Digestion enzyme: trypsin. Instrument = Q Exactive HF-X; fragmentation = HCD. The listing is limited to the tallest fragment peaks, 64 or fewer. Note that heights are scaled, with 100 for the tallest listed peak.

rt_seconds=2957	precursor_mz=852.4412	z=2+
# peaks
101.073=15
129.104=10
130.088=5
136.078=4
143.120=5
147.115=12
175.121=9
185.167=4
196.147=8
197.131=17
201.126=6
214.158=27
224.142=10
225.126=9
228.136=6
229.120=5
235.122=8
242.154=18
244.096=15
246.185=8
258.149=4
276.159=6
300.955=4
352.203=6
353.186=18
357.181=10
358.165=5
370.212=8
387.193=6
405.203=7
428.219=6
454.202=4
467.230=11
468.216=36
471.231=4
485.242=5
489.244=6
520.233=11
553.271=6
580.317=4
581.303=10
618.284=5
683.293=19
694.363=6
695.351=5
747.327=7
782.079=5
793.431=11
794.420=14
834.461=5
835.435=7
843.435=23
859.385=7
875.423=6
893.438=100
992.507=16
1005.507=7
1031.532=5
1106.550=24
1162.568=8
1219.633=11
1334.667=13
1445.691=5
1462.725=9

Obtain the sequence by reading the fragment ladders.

The precursor appears at m/z 852.4412 with charge 2+; its neutral mass is 1702.868 Da.

We read the y series from the C-terminus, starting from water plus a proton (19.018):
y1 147.115: +128.097 = K
y2 276.159: +129.044 = E
y3 405.203: +129.044 = E
y4 520.233: +115.030 = D
y5 683.293: +163.060 = Y
y7 893.438: +210.145 = a mass that would fit L/I + P
y8 992.507: +99.069 = V
y9 1106.550: +114.043 = N
y10 1219.633: +113.083 = L/I
y11 1334.667: +115.034 = D
y12 1462.725: +128.058 = Q
Subtracting the last y ion from MH+: 241.15 = a mass that would fit L/I + Q

We read the b series from the N-terminus, starting from a proton (1.007):
b2 242.154: +241.147 = a mass that would fit L/I + Q
b3 370.212: +128.058 = Q
b4 485.242: +115.030 = D

These singly charged ions give only part of the sequence: [241.147]QDLNV[210.145]YDEEK. Any L could be I.

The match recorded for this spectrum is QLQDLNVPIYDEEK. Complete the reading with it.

241.147 Da is QL, whose residues add up to 241.143.
210.145 Da is PI, whose residues add up to 210.137.
The whole peptide comes to 1702.841 Da, against 1702.868 measured.

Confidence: very strong, 99%
Assigned peaks:
* 101.073 = a1
* 129.104 = y1-H2O
* 130.088 = y1-NH3
* 136.078 = Y immonium
* 147.115 = y1
* 197.131 = int VP
* 201.126 = int DL-CO
* 214.158 = a2
* 224.142 = b2-H2O
* 225.126 = b2-NH3
* 228.136 = int LN
* 229.120 = int DL
* 242.154 = b2
* 244.096 = int QD
* 258.149 = y2-H2O
* 276.159 = y2
* 352.203 = b3-H2O
* 353.186 = b3-NH3
* 357.181 = int LQD
* 370.212 = b3
* 387.193 = y3-H2O
* 405.203 = y3
* 467.230 = b4-H2O
* 468.216 = b4-NH3
* 485.242 = b4
* 489.244 = int PIYD
* 520.233 = y4
* 580.317 = b5-H2O
* 581.303 = b5-NH3
* 618.284 = int PIYDE
* 683.293 = y5
* 694.363 = b6-H2O
* 695.351 = b6-NH3
* 747.327 = int PIYDEE
* 793.431 = b7-H2O
* 794.420 = b7-NH3
* 843.435 = p-H2O^2
* 875.423 = y7-H2O
* 893.438 = y7
* 992.507 = y8
* 1106.550 = y9
* 1219.633 = y10
* 1334.667 = y11
* 1445.691 = y12-NH3
* 1462.725 = y12